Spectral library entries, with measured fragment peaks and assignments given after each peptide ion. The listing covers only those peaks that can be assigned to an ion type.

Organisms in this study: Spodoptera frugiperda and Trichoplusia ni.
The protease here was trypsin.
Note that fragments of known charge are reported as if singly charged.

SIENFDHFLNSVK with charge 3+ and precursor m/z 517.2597
110.072 1567 (imm(H)) | 120.081 2472 (imm(F)) | 129.102 1239 (y1-H2O) | 130.086 1323 (y1-NH3) | 147.113 1667 (y1) |
173.129 10000 (a2) | 201.123 885 (b2) | 202.082 152 (int(NS)) | 216.098 120 (int(EN-CO)) | 225.098 127 (int(DH-CO)) |
226.082 575 (int(EN-H2O)) | 233.165 796 (int(FL-CO)) | 244.093 519 (int(EN)) | 246.181 352 (y2) | 253.093 215 (int(DH)) |
261.160 266 (int(FL)) | 285.135 148 (int(HF)) | 333.213 308 (y3) | 377.145 125 (int(NFD)) | 400.161 338 (int(FDH)) |
447.256 366 (y4) | 471.250 174 (y8-H2O²⁺) | 480.255 405 (y8²⁺) | 560.342 474 (y5) | 707.409 760 (y6) |
844.470 900 (y7) | 959.496 340 (y8) | 1106.563 338 (y9) | 1203.579 244 (y10-NH3) | 1220.602 499 (y10) |
1331.635 554 (y11-H2O) | 1349.653 235 (y11)
Confidence: near certain, 99%